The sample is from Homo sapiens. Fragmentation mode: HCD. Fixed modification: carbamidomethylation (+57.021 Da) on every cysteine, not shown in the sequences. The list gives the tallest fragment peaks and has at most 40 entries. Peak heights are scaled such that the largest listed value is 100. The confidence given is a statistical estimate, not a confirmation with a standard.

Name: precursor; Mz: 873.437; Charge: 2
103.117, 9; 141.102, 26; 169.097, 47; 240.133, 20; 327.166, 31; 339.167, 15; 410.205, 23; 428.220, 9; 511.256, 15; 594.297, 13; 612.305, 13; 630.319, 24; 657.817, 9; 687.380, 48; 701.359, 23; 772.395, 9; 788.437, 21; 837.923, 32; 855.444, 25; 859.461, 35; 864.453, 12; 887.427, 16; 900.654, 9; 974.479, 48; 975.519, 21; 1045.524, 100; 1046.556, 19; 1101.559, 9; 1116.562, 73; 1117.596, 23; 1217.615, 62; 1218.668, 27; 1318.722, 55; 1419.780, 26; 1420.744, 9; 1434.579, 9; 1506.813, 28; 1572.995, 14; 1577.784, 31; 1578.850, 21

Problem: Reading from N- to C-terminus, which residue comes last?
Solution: R (arginine).

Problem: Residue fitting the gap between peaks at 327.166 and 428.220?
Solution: The spacing comes out at 101.054. That corresponds to threonine (T), residue mass 101.048.

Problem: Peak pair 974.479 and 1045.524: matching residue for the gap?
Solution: Subtraction gives 71.045, which matches the residue mass of alanine (A) (71.037).

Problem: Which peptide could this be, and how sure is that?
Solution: APASTTTAADATPSGSLAR, 99%

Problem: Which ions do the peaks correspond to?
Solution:
141.10	a_2
169.10	b_2
240.13	b_3
327.17	b_4
410.21	b_5-H2O
428.22	b_5
511.26	b_6-H2O
612.31	b_7-H2O
630.32	b_7
687.38	y_7
701.36	b_8
772.40	b_9
788.44	y_8
837.92	y_18^2+
859.46	y_9
887.43	b_10
974.48	y_10
1045.52	y_11
1116.56	y_12
1217.62	y_13
1577.78	y_17